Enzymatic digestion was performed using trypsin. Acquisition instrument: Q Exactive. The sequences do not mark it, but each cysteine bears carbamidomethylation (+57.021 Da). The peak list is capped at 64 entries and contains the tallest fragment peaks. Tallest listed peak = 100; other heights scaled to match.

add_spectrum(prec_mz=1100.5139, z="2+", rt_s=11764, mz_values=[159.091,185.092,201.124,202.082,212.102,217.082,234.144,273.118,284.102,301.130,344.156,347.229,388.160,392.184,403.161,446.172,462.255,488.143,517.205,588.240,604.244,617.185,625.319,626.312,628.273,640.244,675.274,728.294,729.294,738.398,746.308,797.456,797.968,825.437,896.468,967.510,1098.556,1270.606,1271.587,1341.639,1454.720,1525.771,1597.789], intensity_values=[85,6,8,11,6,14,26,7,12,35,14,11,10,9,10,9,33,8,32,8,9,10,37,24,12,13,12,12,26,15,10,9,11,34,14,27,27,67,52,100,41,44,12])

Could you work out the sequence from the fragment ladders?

Since the precursor at m/z 1100.5139 has charge 2+, its neutral mass is 2199.013 Da.

Reading from the C-terminal end, the y series starts at water plus a proton (19.018):
y2 234.144: +215.126 = perhaps K + S (order unknown)
y3 347.229: +113.085 = L/I
y4 462.255: +115.026 = D
y5 625.319: +163.064 = Y
y6 738.398: +113.079 = L/I
y7 825.437: +87.039 = S
y8 896.468: +71.031 = A
y9 967.510: +71.042 = A
y10 1098.556: +131.046 = M
y12 1270.606: +172.050 = perhaps D + G (order unknown)
y13 1341.639: +71.033 = A
y14 1454.720: +113.081 = L/I
y15 1525.771: +71.051 = A
Remainder from the last y ion to MH+: 674.25 = a gap of unknown composition

b series read N-terminus first; origin at a proton (1.007):
b2 217.082: +216.075 = perhaps D + T, or E + S (order unknown)
b3 403.161: +186.079 = W
b4 517.205: +114.044 = N
b5 604.244: +87.039 = S
b6 675.274: +71.030 = A
b7 746.308: +71.034 = A

Combined: <gap 216.075>WNSAALA<gap 172.050>MAASLYDL<gap 215.126>. These steps give only the mass of each gap. Read L as L or I.

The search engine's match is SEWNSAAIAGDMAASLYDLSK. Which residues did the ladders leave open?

SE accounts for the 216.075 gap (calc. 216.075).
GD accounts for the 172.050 gap (calc. 172.048).
SK accounts for the 215.126 gap (calc. 215.127).
The peptide's calculated mass is 2199.015 Da.

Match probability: 0.99
Ions assigned: 234.144 = y_2 +SK, 347.229 = y_3 +L, 462.255 = y_4 +D, 625.319 = y_5 +Y, 738.398 = y_6 +L, 825.437 = y_7 +S, 896.468 = y_8 +A, 967.510 = y_9 +A, 1098.556 = y_10 +M, 1270.606 = y_12 +GD, 1341.639 = y_13 +A, 1454.720 = y_14 +I, 1525.771 = y_15 +A, 217.082 = b_2 +SE, 403.161 = b_3 +W, 517.205 = b_4 +N, 604.244 = b_5 +S, 675.274 = b_6 +A, 746.308 = b_7 +A, 728.294 = b_7-18, 729.294 = b_7-17, 201.124 = int. SL, 202.082 = int. NS, 273.118 = int. NSA, 301.130 = int. WN, 344.156 = int. NSAA, 388.160 = int. WNS, 392.184 = int. LYD, 159.091 = Imm-W